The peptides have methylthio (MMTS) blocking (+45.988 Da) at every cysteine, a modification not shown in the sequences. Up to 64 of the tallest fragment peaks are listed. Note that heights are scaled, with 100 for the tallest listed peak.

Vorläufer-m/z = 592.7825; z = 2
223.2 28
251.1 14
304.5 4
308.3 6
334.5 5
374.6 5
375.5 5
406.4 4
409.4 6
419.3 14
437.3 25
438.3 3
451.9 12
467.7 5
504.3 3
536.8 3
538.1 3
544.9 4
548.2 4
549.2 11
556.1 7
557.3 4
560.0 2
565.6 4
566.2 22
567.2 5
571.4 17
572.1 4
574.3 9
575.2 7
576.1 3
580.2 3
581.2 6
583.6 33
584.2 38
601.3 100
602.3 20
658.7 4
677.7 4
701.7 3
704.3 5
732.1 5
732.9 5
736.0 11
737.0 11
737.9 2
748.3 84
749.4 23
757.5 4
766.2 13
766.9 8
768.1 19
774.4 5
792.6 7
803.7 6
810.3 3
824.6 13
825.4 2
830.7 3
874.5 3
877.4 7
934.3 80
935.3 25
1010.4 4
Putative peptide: SYGEFPETVR
How sure: 0.99
Lower-ranked matches: nothing close
Molecular formula: C53H77N13O18 | Theoretical neutral mass: 1183.5510 Da | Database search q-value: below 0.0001 | Organism: Bemisia tabaci | Neutral mass: 1183.550 Da | Order not fixed by the main ion series: T8-V9
Ions assigned:
- a2, 223.2
- b2, 251.1
- b4, 437.3
- b4 isotope, 438.3
- y8^2, 467.7
- y4, 504.3
- y9^2, 549.2
- b5-H2O, 566.2
- b5-H2O isotope, 567.2
- parent-H2O^2, 583.6
- y5, 601.3
- y5 isotope, 602.3
- y6, 748.3
- y6 isotope, 749.4
- b7, 810.3
- y7, 877.4
- y8, 934.3
- y8 isotope, 935.3
- b9, 1010.4

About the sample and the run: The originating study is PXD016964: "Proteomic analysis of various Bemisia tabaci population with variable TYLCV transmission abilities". The analysed material came from Bemisia tabaci. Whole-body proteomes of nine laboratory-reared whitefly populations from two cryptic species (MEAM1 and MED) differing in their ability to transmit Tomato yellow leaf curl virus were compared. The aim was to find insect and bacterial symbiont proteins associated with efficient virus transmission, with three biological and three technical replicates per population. Sample conditions: material: whole adult insects; medium: cotton seedlings. Protease used: trypsin. Instrument | LTQ Orbitrap Velos. Fragments were measured at unit resolution, so match them within 0.5 m/z.